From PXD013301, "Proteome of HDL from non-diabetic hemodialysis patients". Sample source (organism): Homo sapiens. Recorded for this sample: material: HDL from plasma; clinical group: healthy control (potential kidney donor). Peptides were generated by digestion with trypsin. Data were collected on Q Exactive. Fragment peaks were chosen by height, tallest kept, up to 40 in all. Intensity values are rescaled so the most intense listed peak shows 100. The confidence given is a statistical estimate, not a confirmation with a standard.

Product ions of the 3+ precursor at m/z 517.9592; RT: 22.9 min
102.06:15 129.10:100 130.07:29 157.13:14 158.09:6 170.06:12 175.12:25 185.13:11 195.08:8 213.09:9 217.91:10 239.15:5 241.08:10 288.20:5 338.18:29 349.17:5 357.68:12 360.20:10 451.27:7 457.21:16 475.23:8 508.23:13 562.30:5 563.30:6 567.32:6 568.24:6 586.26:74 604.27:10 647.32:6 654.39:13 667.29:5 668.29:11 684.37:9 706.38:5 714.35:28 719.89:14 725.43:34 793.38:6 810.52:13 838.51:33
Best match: LAARLEALKEN(-17.03)GGAR
Conf.: 75%
Close rivals: n/a
Measured neutral mass: 1550.856 Da
Fragment assignments: 102.06 [imm(E)] | 157.13 [a2] | 158.09 [y1-NH3] | 175.12 [y1] | 185.13 [b2] | 349.17 [y7-NH3++] | 357.68 [y7++] | 360.20 [y4] | 457.21 [y5] | 568.24 [y6-H2O] | 586.26 [y6] | 654.39 [b6] | 684.37 [y13++] | 714.35 [y7] | 719.89 [y14++] | 725.43 [b7] | 810.52 [a8] | 838.51 [b8]